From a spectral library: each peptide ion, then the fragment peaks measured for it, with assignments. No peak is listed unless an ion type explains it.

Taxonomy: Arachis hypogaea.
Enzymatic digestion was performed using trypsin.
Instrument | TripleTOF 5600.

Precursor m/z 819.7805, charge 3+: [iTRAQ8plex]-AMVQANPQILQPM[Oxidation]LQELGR
175.121:22 (y1)
283.142:16 (int. ANP)
305.214:19 (intact tag)
376.249:75 (b1)
507.289:66 (b2)
606.349:39 (b3)
715.417:14 (y6)
734.432:23 (b4)
805.450:39 (b5)
895.493:100 (y8-CH4SO)
919.494:100 (b6)
959.513:47 (y8)
1016.557:20 (b7)
1127.584:19 (b8-NH3)
1200.635:13 (y10)
1249.731:13 (y11-CH4SO)
Chance of being right: 99%

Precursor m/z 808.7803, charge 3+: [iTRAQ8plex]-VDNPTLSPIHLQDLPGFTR
110.072:53 (imm. H)
171.113:7 (int. PT-CO)
175.120:16 (y1)
181.100:8 (int. PT-H2O)
199.107:7 (int. PT)
251.153:17 (int. IH)
305.213:21 (intact tag)
376.289:12 (a1)
404.285:37 (b1)
519.298:28 (b2)
577.310:31 (y5)
592.317:11 (y10++)
633.349:60 (b3)
690.397:100 (y6)
805.414:9 (y7)
813.441:13 (b5-H2O)
831.463:10 (b5)
933.482:14 (y8)
944.542:13 (b6)
1013.563:16 (b7-H2O)
1031.572:9 (b7)
1046.559:50 (y9)
1183.637:22 (y10)
1241.721:9 (b9)
1393.760:17 (y12)
1480.787:7 (y13)
2424.326:23 (prec)
Chance of being right: 99%